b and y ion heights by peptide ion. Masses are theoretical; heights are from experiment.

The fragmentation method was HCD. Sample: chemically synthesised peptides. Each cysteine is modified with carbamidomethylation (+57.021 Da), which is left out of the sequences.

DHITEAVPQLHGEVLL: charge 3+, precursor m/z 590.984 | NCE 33
132.102 85 y1
245.186 23 y2
253.093 100 b2
366.177 61 b3
467.225 12 b4
503.290 4 y9++
596.267 16 b5
621.317 8 b11++
667.305 50 b6
714.349 45 b13++
763.884 26 b14++
766.373 28 b7
820.426 5 b15++
863.426 6 b8
991.484 2 b9
1005.573 8 y9
1104.568 2 b10

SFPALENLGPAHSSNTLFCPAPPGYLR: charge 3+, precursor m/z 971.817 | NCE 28
175.119 3 y1
235.108 9 b2
288.203 2 y2
303.174 1 y5++
332.160 4 b3
351.700 25 y6++
403.198 7 b4
435.745 13 y8++
451.266 1 y3
515.761 20 y9++
589.295 2 y10++
605.341 6 y5
645.324 5 b6
645.837 1 y11++
702.393 48 y6
759.367 2 b7
773.430 7 y7
796.898 1 y14++
812.392 4 b16++
868.934 3 b17++
870.483 100 y8
908.944 3 y16++
929.473 2 b9
942.468 3 b18++
992.989 7 y18++
1021.499 17 y19++
1022.483 9 b19++
1030.514 29 y9
1078.041 3 y20++
1106.528 1 b21++
1135.063 8 y21++
1177.582 21 y10
1199.584 9 y22++
1234.621 1 b12
1256.126 7 y23++
1290.666 4 y11
1291.645 6 y24++
1340.171 15 y25++
1391.714 2 y12
1592.789 1 y14
1623.776 1 b16
1679.821 2 y15
1736.860 2 b17
1883.929 2 b18

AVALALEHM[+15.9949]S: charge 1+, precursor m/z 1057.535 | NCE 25
242.150 4 b3
253.085 4 y2
355.234 7 b4
390.144 100 y3
426.271 18 b5
519.187 35 y4
539.355 13 b6
632.271 26 y5
668.398 25 b7
703.308 20 y6
805.457 73 b8
816.392 13 y7
887.429 20 y8
952.492 46 b9

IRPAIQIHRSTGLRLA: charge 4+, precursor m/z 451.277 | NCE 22
219.645 2 b4++
270.192 4 b2
276.187 6 b5++
337.533 9 y9+++
340.216 29 b6++
362.561 2 b9+++
375.228 11 y10+++
391.572 3 b10+++
396.758 4 b7++
417.914 11 y11+++
425.254 4 b11+++
437.267 22 y8++
438.282 47 b4
444.262 4 b12+++
455.609 2 y12+++
465.288 3 b8++
472.324 1 y4
505.796 76 y9++
511.639 10 y14+++
529.346 2 y5
551.366 31 b5
562.338 100 y10++
563.673 4 y15+++
626.368 54 y11++
679.425 16 b6
792.509 2 b7

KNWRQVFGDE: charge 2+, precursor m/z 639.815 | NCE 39
148.060 100 y1
243.145 12 b2
263.087 50 y2
357.196 21 b5++
406.730 12 b6++
429.224 5 b3
467.177 11 y4
480.264 6 b7++
566.288 5 b9++
585.326 33 b4
713.384 32 b5
812.453 27 b6
850.405 18 y7
959.521 7 b7
1016.542 9 b8
1036.485 38 y8
1131.569 17 b9
1150.528 57 y9

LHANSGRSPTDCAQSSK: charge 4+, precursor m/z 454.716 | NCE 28
147.113 18 y1
225.121 4 y4++
234.145 18 y2
251.150 72 b2
260.640 5 y5++
262.135 1 b5++
275.144 1 b8+++
321.177 57 y3
322.187 26 b3
340.655 14 y6++
368.696 7 b7++
379.520 4 b11+++
412.212 12 b8++
436.230 10 b4
449.235 70 y4
460.738 5 b9++
511.262 48 b10++
520.273 76 y5
523.262 3 b5
568.776 100 b11++
648.791 33 b12++
680.303 33 y6
684.310 8 b13++
690.812 1 y13++
795.330 17 y7
823.417 1 b8
1136.544 1 b11

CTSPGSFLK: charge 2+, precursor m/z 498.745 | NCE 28
147.113 26 y1
260.197 10 y2
262.086 7 b2
324.689 6 y6++
349.118 2 b3
551.319 4 y5
648.372 100 y6
735.404 27 y7
836.451 7 y8

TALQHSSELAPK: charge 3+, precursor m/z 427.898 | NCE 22
147.113 5 y1
173.092 26 b2
244.166 10 y2
286.176 2 b3
315.203 3 y3
427.704 100 b8++
434.730 11 y8++
498.759 10 y9++
519.764 2 b10++
555.301 100 y10++
590.820 41 y11++
644.361 3 y6
731.393 5 y7
868.452 8 y8

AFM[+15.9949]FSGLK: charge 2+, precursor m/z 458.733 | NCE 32
147.113 45 y1
219.113 38 b2
260.197 16 y2
317.218 22 y3
349.681 5 y6++
366.148 10 b3
404.250 39 y4
423.215 27 y7++
551.319 94 y5
698.354 100 y6
845.423 10 y7